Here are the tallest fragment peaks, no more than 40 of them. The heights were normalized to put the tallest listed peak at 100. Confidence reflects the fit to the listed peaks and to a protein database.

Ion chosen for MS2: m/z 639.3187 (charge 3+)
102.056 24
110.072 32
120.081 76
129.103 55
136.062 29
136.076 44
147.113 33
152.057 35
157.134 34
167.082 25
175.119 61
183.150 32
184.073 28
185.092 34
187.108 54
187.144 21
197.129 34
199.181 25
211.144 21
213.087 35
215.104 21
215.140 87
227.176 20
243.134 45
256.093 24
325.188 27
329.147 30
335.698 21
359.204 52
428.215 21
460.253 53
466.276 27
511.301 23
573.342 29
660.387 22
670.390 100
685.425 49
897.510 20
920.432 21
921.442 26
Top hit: DVNVVS[Phospho]PEVPDPVQLTK [90%]
PTMs: phosphorylation on S6; Molecular formula: C81H135N20O31P; Calculated monoisotopic mass: 1914.9340 Da; Neutral mass: 1914.934 Da; Stretches of unproven order: D1-V2, V5-V9, P10-D11, P12-T16
Explained peaks: 102.06 imm E; 129.10 y1-H2O; 147.11 y1; 187.11 a2; 215.10 b2; 329.15 b3; 428.22 b4; 685.43 y6; 897.51 y8

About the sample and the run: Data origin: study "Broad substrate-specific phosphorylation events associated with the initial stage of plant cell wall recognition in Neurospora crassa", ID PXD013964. Organism: Neurospora crassa. The proteins had been digested by trypsin. Data were collected on Q Exactive.